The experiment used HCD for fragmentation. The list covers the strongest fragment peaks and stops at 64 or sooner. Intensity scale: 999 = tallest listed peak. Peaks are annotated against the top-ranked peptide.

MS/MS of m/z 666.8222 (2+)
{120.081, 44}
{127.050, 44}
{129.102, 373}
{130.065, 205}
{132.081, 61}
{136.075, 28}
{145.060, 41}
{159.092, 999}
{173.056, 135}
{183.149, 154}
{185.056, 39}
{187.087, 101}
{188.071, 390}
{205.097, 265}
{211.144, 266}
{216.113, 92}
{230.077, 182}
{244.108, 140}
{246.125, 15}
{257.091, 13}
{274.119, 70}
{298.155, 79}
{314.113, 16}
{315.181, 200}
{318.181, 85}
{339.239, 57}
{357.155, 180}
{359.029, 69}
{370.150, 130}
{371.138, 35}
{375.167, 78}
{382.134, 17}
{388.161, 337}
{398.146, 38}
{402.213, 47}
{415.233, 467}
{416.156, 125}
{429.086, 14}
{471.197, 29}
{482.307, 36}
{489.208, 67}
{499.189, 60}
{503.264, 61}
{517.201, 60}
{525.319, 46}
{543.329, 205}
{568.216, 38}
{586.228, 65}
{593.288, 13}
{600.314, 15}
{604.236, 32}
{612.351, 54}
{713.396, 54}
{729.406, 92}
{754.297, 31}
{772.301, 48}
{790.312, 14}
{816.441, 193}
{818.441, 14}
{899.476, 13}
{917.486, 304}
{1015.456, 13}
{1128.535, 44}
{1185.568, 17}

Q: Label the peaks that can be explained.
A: 205.097 [y1 +W] | 318.181 [y2 +L] | 415.233 [y3 +P] | 543.329 [y4 +K] | 729.406 [y5 +W] | 816.441 [y6 +S] | 917.486 [y7 +T] | 173.056 [b2 +N(deam)G] | 230.077 [b3 +G] | 416.156 [b4 +W] | 517.201 [b5 +T] | 604.236 [b6 +S] | 790.312 [b7 +W] | 1015.456 [b9 +KP] | 187.087 [y1-H2O] | 525.319 [y4-H2O] | 899.476 [y7-H2O] | 398.146 [b4-H2O] | 499.189 [b5-H2O] | 586.228 [b6-H2O] | 772.301 [b7-H2O] | 145.060 [a2] | 388.161 [a4] | 489.208 [a5] | 183.149 [int. PL-CO] | 211.144 [int. PL] | 216.113 [int. GW-CO] | 244.108 [int. GW] | 246.125 [int. SW-CO] | 274.119 [int. SW] | 315.181 [int. WK] | 339.239 [int. KPL] | 357.155 [int. WTS-H2O] | 375.167 [int. WTS] | 402.213 [int. SWK] | 503.264 [int. TSWK] | 159.092 [Imm-W]

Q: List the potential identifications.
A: N(deam)GGWTSWKPLW
Probability: 99%

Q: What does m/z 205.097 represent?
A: The ion observed at m/z 205.097 is y1. It represents the last residue (W), charge 1+.

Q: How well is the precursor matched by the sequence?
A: The calculated value is m/z 666.8222, and the resulting error is 0.0 ppm.

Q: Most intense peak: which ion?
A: m/z 159.092 is labelled Imm-W, which refers to the immonium ion of tryptophan.

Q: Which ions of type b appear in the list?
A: b2, b3, b4, b5, b6, b7 and b9.